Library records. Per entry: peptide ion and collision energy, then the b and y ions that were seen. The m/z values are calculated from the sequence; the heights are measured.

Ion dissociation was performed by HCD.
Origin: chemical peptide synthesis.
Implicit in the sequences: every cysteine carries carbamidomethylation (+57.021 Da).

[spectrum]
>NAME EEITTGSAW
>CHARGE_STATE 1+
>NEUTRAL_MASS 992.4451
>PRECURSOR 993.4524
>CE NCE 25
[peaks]
(622.283;999) [y6]
(521.235;847) [y5]
(789.362;643) [b8]
(718.325;553) [b7]
(372.177;533) [b3]
(259.092;417) [b2]
(473.224;333) [b4]
(631.293;287) [b6]
(574.272;224) [b5]
(420.188;216) [y4]
(276.134;194) [y2]
(205.097;110) [y1]
(363.166;62) [y3]

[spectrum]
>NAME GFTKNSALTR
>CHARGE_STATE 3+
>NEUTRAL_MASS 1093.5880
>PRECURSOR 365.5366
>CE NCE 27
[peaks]
(389.251;999) [y3]
(661.363;475) [y6]
(276.167;450) [y2]
(445.756;221) [y8 2+]
(175.119;193) [y1]
(460.288;143) [y4]
(547.320;141) [y5]
(395.233;111) [y7 2+]
(205.097;104) [b2]
(635.315;83) [b6]
(195.129;46) [y3 2+]
(706.352;21) [b7]
(306.145;17) [b3]
(434.240;16) [b4]
(318.161;11) [b6 2+]
(519.291;8) [y9 2+]
(789.458;7) [y7]
(230.648;4) [y4 2+]
(274.164;4) [y5 2+]
(274.645;2) [b5 2+]
(410.222;2) [b8 2+]
(353.680;2) [b7 2+]

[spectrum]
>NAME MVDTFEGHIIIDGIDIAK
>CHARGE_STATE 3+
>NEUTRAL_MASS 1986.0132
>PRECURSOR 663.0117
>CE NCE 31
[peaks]
(878.959;999) [y16 2+]
(957.562;552) [y9]
(231.116;517) [b2]
(844.477;371) [y8]
(218.150;367) [y2]
(616.366;353) [y6]
(928.494;299) [y17 2+]
(821.446;282) [y15 2+]
(1070.646;260) [y10]
(731.393;254) [y7]
(346.143;252) [b3]
(147.113;235) [y1]
(331.234;223) [y3]
(770.922;181) [y14 2+]
(446.261;171) [y4]
(632.867;135) [y12 2+]
(697.388;122) [y13 2+]
(1264.726;111) [y12]
(604.356;109) [y11 2+]
(1207.704;56) [y11]
(917.382;46) [b8]
(459.195;34) [b8 2+]
(1393.769;34) [y13]
(447.191;31) [b4]
(1030.466;27) [b9]
(1143.550;26) [b10]
(686.334;25) [b12 2+]
(1428.683;15) [b13]
(515.737;13) [b9 2+]
(559.345;11) [y5]
(1541.767;10) [b14]
(885.443;9) [b16 2+]

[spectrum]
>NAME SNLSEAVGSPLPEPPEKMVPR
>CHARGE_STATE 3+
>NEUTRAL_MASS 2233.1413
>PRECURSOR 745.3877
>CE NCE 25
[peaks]
(767.408;999) [y14 2+]
(202.082;817) [b2]
(816.943;511) [y15 2+]
(695.382;469) [y12 2+]
(590.313;436) [y10 2+]
(960.498;398) [y18 2+]
(852.461;382) [y16 2+]
(701.346;361) [b7]
(315.166;345) [b3]
(953.524;306) [y8]
(1179.619;301) [y10]
(477.265;290) [y8 2+]
(175.119;271) [y1]
(916.982;270) [y17 2+]
(738.898;245) [y13 2+]
(932.461;156) [b18 2+]
(602.278;146) [b6]
(402.198;122) [b4]
(531.241;105) [b5]
(186.124;78) [y3 2+]